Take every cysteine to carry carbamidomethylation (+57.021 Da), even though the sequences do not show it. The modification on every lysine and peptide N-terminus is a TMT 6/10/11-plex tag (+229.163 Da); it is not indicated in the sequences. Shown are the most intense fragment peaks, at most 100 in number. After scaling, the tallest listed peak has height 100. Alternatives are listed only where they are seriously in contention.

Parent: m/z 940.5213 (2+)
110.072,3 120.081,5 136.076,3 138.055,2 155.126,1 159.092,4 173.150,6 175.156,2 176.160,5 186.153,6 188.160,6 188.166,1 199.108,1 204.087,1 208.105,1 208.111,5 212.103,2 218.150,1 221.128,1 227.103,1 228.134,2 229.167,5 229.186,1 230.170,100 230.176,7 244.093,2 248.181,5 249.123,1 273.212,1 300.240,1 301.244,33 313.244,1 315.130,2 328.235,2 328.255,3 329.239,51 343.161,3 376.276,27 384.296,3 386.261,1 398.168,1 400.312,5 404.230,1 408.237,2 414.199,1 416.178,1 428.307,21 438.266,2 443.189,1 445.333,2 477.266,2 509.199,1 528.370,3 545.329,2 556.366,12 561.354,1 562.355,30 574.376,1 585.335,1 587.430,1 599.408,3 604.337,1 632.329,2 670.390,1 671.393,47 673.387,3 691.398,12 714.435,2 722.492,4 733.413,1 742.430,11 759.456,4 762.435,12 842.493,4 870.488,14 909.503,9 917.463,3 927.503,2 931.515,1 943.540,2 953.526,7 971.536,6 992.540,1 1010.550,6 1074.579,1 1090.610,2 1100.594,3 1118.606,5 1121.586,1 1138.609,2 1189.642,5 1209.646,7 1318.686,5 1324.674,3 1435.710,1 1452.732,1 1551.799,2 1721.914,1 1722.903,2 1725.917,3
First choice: VVQDAQTFAEWK
Chance of being right: 99%
PTMs: only the fixed ones
Molecular formula: C81[13C]8H136N18[15N]2O24
Matched intensity: 80%
Backbone bonds with an ion: 11 of 11
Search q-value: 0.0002
Source protein: Alpha-N-acetylgalactosaminidase (NAGA, P17050)
Organism: Homo sapiens
Neutral mass: 1879.028 Da
Labelled peaks: 120.081 Imm-F; 159.092 Imm-W; 221.128 TF-CO internal; 228.134 VQ internal; 230.170 tag ion; 244.093 QD internal; 249.123 TF internal; 301.244 a1; 315.130 QDA internal; 329.239 b1; 343.161 VQD internal; 376.276 y1; 400.312 a2; 414.199 VQDA internal; 416.178 DAQT internal; 428.307 b2; 443.189 QDAQ internal; 528.370 a3; 545.329 y2-NH3; 556.366 b3; 562.355 y2; 671.393 b4; 673.387 y3-H2O; 691.398 y3; 714.435 a5; 742.430 b5; 762.435 y4; 842.493 a6; 870.488 b6; 909.503 y5; 931.515 parent-H2O++; 943.540 a7; 953.526 b7-H2O; 971.536 b7; 992.540 y6-H2O; 1010.550 y6; 1090.610 a8; 1100.594 b8-H2O; 1118.606 b8; 1121.586 y7-NH3; 1138.609 y7; 1189.642 b9; 1209.646 y8; 1318.686 b10; 1324.674 y9; 1435.710 y10-NH3; 1452.732 y10; 1551.799 y11

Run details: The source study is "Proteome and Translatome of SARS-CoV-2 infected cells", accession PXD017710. In terms of species, the sample is from Homo sapiens. The sample: run type: fraction series; material: cells; fraction: 5. Proteolytic enzyme: trypsin. Fragmentation: HCD; instrument: Q Exactive HF.